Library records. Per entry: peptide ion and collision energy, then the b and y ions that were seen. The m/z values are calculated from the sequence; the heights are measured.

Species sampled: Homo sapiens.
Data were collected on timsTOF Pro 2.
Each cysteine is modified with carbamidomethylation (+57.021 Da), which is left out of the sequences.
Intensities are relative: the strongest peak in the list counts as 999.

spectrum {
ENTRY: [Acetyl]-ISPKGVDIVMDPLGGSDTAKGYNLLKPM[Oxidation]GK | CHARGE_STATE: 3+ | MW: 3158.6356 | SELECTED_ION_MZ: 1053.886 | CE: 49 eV
• 540.299/373 [y9^2]
• 568.810/717 [y10^2]
• 689.401/333 [y6]
• 1154.587/484 [y22^2]
• 1264.708/999 [y11]
}

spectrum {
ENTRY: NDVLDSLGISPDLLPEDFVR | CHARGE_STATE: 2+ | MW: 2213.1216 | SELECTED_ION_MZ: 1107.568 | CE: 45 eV
• 329.146/137 [b3]
• 421.256/213 [y3]
• 442.230/497 [b4]
• 536.283/107 [y4]
• 557.257/563 [b5]
• 644.289/243 [b6]
• 665.325/56 [y5]
• 757.373/254 [b7]
• 762.378/999 [y6]
• 814.394/238 [b8]
• 875.462/330 [y7]
• 927.478/51 [b9]
• 988.546/112 [y8]
• 1014.510/193 [b10]
• 1200.626/107 [y10]
• 1287.658/228 [y11]
• 1339.674/117 [b13]
• 1400.742/208 [y12]
• 1452.758/61 [b14]
• 1457.763/127 [y13]
• 1570.848/56 [y14]
• 1657.880/127 [y15]
}

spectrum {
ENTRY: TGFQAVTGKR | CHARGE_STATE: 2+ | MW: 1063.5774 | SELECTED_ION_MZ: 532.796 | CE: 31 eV
• 303.214/105 [y2]
• 306.145/101 [b3]
• 360.235/140 [y3]
• 434.203/120 [b4]
• 461.283/704 [y4]
• 505.241/101 [b5]
• 560.352/802 [y5]
• 604.309/32 [b6]
• 631.389/999 [y6]
• 759.447/491 [y7]
• 906.516/124 [y8]
}

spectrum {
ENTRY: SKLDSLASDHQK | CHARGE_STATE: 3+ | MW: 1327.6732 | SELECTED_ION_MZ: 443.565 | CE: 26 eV
• 275.171/730 [y2]
• 329.218/999 [b3]
• 443.225/653 [y8^2]
• 459.232/307 [b9^2]
• 527.257/128 [y4]
• 531.277/269 [b5]
• 614.289/730 [y5]
• 621.328/128 [y11^2]
• 644.361/320 [b6]
• 685.326/128 [y6]
• 798.410/141 [y7]
}

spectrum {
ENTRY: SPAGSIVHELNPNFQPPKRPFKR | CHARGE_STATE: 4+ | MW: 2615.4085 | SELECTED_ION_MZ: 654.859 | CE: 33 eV
• 256.129/233 [b3]
• 313.151/243 [b4]
• 400.183/93 [b5]
• 439.722/252 [b9^2]
• 450.282/486 [y3]
• 513.322/430 [y8^2]
• 577.351/196 [y9^2]
• 612.335/93 [b7]
• 650.885/532 [y10^2]
• 707.907/252 [y11^2]
• 756.433/999 [y12^2]
• 813.455/280 [y13^2]
• 869.997/261 [y14^2]
• 878.437/355 [b9]
• 934.518/336 [y15^2]
• 991.521/233 [b10]
• 1003.048/840 [y16^2]
• 1052.582/299 [y17^2]
}